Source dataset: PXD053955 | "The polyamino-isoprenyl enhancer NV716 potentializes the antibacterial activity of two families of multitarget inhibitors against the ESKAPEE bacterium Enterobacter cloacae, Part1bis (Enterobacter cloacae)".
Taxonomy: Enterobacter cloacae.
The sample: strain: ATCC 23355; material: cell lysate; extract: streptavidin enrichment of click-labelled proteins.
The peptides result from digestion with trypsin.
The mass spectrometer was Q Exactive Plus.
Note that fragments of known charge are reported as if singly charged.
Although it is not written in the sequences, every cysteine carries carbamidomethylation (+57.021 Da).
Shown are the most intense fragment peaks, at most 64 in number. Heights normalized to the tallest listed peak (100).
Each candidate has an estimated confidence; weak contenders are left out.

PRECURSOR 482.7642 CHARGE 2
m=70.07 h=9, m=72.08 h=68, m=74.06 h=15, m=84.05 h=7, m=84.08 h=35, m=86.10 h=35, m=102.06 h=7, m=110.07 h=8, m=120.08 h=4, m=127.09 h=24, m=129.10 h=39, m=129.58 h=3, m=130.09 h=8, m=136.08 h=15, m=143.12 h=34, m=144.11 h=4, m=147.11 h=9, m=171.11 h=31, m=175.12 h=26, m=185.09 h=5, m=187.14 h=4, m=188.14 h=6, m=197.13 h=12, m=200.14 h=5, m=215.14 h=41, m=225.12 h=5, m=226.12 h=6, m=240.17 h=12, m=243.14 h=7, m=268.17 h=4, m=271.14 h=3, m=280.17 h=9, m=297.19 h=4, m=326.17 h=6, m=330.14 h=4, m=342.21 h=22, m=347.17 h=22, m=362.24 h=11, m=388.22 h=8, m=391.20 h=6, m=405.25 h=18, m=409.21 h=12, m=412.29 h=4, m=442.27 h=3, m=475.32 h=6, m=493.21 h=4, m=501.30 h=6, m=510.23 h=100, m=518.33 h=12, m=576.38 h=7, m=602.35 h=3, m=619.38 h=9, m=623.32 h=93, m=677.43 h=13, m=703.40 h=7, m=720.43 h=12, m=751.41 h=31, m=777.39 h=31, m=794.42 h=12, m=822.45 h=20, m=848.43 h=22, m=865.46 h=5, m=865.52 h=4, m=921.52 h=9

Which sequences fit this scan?
VAK[Carbamyl]IYGDR
Posterior probability: 90%
Also possible: none

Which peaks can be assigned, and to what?
72.08 -> V immonium; 86.10 -> L/I immonium; 136.08 -> Y immonium; 143.12 -> a2; 171.11 -> b2; 175.12 -> y1; 330.14 -> y3-NH3; 342.21 -> b3; 347.17 -> y3; 493.21 -> y4-NH3; 510.23 -> y4; 623.32 -> y5; 777.39 -> y6-NH3; 794.42 -> y6; 848.43 -> y7-NH3; 865.46 -> y7